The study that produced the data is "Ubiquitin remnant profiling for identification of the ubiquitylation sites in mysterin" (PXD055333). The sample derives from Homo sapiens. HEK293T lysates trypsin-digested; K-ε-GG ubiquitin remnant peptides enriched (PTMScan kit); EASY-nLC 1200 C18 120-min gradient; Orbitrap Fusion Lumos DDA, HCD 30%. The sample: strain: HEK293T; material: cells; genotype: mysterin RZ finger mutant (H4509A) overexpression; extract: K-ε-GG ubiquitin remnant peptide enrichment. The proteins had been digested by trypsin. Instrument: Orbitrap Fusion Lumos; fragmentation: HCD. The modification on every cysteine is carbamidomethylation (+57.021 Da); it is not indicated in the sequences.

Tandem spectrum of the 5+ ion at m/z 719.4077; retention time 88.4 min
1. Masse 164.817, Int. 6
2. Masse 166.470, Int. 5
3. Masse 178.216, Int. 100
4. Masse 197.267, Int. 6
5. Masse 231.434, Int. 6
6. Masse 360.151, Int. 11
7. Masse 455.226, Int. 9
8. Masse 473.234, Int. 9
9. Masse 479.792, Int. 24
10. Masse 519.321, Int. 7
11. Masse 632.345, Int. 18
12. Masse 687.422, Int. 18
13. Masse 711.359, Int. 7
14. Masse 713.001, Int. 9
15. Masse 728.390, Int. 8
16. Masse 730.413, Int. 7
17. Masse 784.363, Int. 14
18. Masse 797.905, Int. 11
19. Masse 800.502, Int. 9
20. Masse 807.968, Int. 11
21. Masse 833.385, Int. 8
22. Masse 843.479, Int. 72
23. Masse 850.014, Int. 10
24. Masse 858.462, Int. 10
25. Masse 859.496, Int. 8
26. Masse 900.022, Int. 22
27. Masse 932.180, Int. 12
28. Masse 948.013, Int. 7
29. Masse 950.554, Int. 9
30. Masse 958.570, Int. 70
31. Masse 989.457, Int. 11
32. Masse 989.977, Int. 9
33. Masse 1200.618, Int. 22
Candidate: KPPPVPALPSKLPTFGAPEQLVDLK[GG]QAGLEAAAK
Confidence: 55%
Runners-up: none
Measured neutral mass: 3592.002 Da
Assigned peaks: 687.422 [b7] | 632.345 [y17^3] | 858.462 [y9] | 850.014 [b17^2] | 800.502 [b8] | 730.413 [y8] | 948.013 [y17^2] | 519.321 [b5]